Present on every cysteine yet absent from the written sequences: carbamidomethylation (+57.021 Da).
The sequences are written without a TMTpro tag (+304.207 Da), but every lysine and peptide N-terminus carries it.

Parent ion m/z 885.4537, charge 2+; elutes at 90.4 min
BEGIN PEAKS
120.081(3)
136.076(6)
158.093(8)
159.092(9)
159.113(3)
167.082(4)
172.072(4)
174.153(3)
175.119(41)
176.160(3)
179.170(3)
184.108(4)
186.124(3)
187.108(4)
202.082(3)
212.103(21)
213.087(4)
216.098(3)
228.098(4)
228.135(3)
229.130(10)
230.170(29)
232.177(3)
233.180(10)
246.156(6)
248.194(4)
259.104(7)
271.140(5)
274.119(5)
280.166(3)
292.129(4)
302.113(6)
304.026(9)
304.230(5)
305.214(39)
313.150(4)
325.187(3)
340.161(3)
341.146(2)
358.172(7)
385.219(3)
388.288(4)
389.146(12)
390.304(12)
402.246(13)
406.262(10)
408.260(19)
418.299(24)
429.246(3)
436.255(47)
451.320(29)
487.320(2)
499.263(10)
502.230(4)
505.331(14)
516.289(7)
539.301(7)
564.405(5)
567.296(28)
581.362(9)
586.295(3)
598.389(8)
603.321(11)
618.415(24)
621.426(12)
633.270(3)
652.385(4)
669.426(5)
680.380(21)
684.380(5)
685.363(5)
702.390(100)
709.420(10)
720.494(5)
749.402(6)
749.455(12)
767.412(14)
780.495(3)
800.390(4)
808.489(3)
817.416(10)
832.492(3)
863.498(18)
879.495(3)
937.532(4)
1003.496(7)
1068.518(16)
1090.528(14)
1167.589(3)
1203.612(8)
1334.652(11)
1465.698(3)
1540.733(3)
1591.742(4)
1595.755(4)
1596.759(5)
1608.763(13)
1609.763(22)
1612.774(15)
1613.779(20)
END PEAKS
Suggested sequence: MMLSWDVSNGVAR
Confidence: very strong, 99%
Chemical formula: C70[13C]7H125N19[15N]2O22S2 | Bond coverage: 11 of 12 | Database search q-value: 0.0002 | From protein: Urocanate hydratase (Uroc1, D3ZIC2) | Taxon: Rattus norvegicus | Order not fixed by the main ion series: G10-V11
Fragment matches:
158.093 → y1-NH3
159.092 → immonium W
159.113 → internal VS-CO
172.072 → internal NG
175.119 → y1
187.108 → internal VS
202.082 → internal SN
228.135 → internal GVA
229.130 → y2-NH3
246.156 → y2
259.104 → internal SNG
271.140 → internal NGV
274.119 → internal SW
302.113 → internal WD
305.214 → tag ion
358.172 → internal VSNG
385.219 → y4-NH3
389.146 → internal SWD
402.246 → y4
408.260 → a1
436.255 → b1
499.263 → y5-NH3
502.230 → internal LSWD
516.289 → y5
539.301 → a2
567.296 → b2
586.295 → y6-NH3
603.321 → y6
652.385 → a3
680.380 → b3
684.380 → y7-H2O
685.363 → y7-NH3
702.390 → y7
749.402 → b4-H2O
767.412 → b4
800.390 → y8-NH3
817.416 → y8
1003.496 → y9
1068.518 → b6
1090.528 → y10
1167.589 → b7
1203.612 → y11
1334.652 → y12

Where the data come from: Origin (species): Rattus norvegicus. Conditions of this sample: strain: Wistar (RjHan:WI), male; material: liver; fraction: 1. Proteolysis was carried out with trypsin. The fragmentation method was HCD, and the measurements were made on Q Exactive HF.